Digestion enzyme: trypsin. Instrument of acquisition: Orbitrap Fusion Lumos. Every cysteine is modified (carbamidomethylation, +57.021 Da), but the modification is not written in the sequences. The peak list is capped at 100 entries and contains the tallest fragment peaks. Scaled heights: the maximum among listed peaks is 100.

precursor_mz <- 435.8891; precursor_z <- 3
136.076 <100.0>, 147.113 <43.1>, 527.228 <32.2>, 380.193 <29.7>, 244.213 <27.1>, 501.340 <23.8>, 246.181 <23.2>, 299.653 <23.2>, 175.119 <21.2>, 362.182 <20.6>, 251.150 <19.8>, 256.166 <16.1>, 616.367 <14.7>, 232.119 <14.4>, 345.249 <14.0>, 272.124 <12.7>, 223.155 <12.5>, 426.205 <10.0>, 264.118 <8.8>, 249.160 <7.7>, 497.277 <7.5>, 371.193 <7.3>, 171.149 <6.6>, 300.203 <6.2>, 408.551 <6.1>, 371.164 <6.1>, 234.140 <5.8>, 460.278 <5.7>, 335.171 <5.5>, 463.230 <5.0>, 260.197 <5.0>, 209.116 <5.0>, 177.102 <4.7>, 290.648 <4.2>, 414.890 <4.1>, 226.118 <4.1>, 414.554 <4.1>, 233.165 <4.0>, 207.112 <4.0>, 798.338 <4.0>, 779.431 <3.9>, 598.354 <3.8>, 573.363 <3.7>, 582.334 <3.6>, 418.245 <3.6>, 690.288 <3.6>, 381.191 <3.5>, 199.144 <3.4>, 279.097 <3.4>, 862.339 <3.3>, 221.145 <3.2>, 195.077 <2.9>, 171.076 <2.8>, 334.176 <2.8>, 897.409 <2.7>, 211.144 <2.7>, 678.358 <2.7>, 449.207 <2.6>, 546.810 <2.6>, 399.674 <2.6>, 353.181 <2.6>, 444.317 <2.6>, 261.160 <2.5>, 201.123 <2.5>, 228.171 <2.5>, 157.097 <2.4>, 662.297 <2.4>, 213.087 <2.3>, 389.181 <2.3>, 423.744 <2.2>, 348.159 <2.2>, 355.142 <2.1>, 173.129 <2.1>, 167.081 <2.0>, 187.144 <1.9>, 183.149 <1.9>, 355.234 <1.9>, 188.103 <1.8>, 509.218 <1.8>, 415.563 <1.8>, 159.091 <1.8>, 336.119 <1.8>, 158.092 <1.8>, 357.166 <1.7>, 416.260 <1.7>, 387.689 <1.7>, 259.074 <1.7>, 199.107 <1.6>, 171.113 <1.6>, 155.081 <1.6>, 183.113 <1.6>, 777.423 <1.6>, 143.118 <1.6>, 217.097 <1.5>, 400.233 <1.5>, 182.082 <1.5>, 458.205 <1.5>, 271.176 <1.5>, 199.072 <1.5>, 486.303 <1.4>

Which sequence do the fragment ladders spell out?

Precursor (3+) at m/z 435.8891: neutral mass 1304.645 Da.

y series, read from the C-terminus, beginning at water plus a proton (19.018):
y1 147.113: +128.095 = K
y2 246.181: +99.068 = V
y3 345.249: +99.068 = V
y4 444.317: +99.068 = V
y5 501.340: +57.023 = G
y6 616.367: +115.027 = D
y7 779.431: +163.064 = Y
From the final y ion to the full peptide (MH+): 526.22 = a gap (residues unknown)

The b ladder begins at 1.007 (a proton) and is read from the N-terminus:
b2 251.150: +250.143 = perhaps H + L/I (order unknown)
b3 380.193: +129.043 = E
b4 527.228: +147.035 = M(+15.99)
b5 690.288: +163.060 = Y
b7 862.339: +172.051 = perhaps D + G (order unknown)

The steps fix [250.143]EM(ox)YDGVVVK, where a mass stands for residues that they leave open.

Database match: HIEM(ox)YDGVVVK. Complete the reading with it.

- HI: calculated 250.143, observed 250.143
The peptide's calculated mass is 1304.643 Da.

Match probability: 99%
Marked peaks: 136.076 (immonium Y), 147.113 (y1), 157.097 (int(GV)), 171.149 (int(VV-CO)), 173.129 (y3++), 199.144 (int(VV)), 223.155 (a2), 228.171 (y2-H2O), 246.181 (y2), 251.150 (b2), 256.166 (int(GVV)), 264.118 (b4++), 272.124 (int(DGV)), 279.097 (int(YD)), 336.119 (int(YDG)), 345.249 (y3), 355.234 (int(GVVV)), 362.182 (b3-H2O), 371.193 (int(DGVV)), 380.193 (b3), 414.554 (parent-CH4SO+++), 414.890 (parent-CH4SO+++ isotope), 444.317 (y4), 463.230 (b4-CH4SO), 501.340 (y5), 509.218 (b4-H2O), 527.228 (b4), 598.354 (y6-H2O), 616.367 (y6), 662.297 (a5), 690.288 (b5), 779.431 (y7), 798.338 (b7-CH4SO), 862.339 (b7), 897.409 (b8-CH4SO)